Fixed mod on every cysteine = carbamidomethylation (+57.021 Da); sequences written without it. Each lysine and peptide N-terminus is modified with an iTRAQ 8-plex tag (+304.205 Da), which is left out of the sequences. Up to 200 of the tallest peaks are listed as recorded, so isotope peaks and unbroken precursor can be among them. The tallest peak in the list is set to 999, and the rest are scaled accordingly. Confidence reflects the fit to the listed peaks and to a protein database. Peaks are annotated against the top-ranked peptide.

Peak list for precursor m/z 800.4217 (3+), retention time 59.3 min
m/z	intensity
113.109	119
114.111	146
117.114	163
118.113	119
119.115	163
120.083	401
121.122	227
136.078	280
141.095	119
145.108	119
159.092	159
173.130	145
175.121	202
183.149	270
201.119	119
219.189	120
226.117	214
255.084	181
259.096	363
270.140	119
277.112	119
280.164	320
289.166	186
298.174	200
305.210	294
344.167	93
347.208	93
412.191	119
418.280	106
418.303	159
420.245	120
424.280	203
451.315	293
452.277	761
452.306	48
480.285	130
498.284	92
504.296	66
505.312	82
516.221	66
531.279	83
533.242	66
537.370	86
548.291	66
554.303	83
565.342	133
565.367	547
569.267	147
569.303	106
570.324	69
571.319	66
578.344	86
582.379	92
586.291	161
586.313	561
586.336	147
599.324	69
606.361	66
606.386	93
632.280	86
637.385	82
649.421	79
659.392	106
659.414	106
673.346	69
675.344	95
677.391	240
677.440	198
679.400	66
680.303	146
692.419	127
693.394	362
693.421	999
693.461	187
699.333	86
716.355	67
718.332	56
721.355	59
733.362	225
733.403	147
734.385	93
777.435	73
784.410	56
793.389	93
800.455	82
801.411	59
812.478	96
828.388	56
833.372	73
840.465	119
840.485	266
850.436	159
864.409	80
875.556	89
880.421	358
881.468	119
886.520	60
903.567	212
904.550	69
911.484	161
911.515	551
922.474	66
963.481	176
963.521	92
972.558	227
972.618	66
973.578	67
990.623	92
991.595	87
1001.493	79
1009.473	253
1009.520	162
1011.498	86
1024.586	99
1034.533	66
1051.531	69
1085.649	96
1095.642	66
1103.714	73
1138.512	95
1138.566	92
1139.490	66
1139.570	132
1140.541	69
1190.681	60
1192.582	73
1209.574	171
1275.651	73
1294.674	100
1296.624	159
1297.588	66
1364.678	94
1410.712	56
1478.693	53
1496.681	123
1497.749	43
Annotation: y1 175.121; y4 586.313; y7 1009.473; y8 1138.512; y9 1209.574; y10 1296.624; b1 452.277; b2 565.367; b3 693.421; b5 903.567; y2-NH3 344.167; y5-NH3 716.355; y12-H2O 1478.693; b5-NH3 886.520; b6-NH3 973.578; b7-H2O 1085.649; a1 424.280; a2 537.370; int. PIS-H2O 280.164; int. PIS 298.174; W immonium 159.092; reporter 113.109; reporter 114.111; reporter 117.114; reporter 118.113; reporter 119.115; reporter 121.122
Hits:
1) FLQPISISAEEFFPQWR | 0.99
Mods: only the fixed ones
Elemental formula: C108[13C]7H167N26[15N]O29
Theoretical neutral mass: 2398.2628 Da
Bonds covered: 10 of 16
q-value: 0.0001
Neutral mass: 2398.243 Da

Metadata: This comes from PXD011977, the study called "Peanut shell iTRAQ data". The sample is from Arachis hypogaea. Proteins were digested with trypsin. Acquisition instrument: TripleTOF 5600.